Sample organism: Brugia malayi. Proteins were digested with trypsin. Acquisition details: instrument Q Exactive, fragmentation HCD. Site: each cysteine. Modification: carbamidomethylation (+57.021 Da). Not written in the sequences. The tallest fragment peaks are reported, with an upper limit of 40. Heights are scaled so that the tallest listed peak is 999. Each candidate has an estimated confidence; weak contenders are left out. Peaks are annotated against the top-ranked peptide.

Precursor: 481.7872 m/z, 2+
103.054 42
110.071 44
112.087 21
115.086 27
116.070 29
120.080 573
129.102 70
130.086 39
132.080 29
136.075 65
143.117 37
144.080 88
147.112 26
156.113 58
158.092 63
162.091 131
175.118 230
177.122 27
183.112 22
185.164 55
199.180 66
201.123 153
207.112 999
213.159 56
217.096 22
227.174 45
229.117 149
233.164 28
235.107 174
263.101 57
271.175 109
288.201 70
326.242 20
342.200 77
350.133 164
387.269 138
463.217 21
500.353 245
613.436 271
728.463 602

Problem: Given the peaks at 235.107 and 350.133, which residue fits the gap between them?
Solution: They sit 115.026 apart, and that matches aspartate (D) (residue mass 115.027).

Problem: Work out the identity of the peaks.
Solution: {"y1+ +R": 175.118, "y2+ +L": 288.201, "y3+ +V": 387.269, "y4+ +L": 500.353, "y5+ +L": 613.436, "y6+ +D": 728.463, "b2+ +SF": 235.107, "b3+ +D": 350.133, "b4+ +L": 463.217, "y1-NH3+": 158.092, "y2-NH3+": 271.175, "b2-H2O+": 217.096, "a2+": 207.112, "internal-LV-CO": 185.164, "internal-LL-CO": 199.180, "internal-DL-CO": 201.123, "internal-LV": 213.159, "internal-LL": 227.174, "internal-DL": 229.117, "internal-FD": 263.101, "internal-LLV": 326.242, "internal-DLL": 342.200, "imm(R-NH3)": 112.087, "imm(F)": 120.080}

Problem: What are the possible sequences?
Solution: SFDLLVLR [secure]

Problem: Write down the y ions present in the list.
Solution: y1, y2, y3, y4, y5 and y6.

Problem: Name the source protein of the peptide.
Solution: THO complex subunit 2 (Bma-thoc-2, A0A4E9F0V7), residues 665 to 672.

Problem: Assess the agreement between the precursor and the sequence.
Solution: Taking 481.7871 as the calculated m/z, the error equals +0.2 ppm.

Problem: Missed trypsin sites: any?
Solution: The peptide contains none.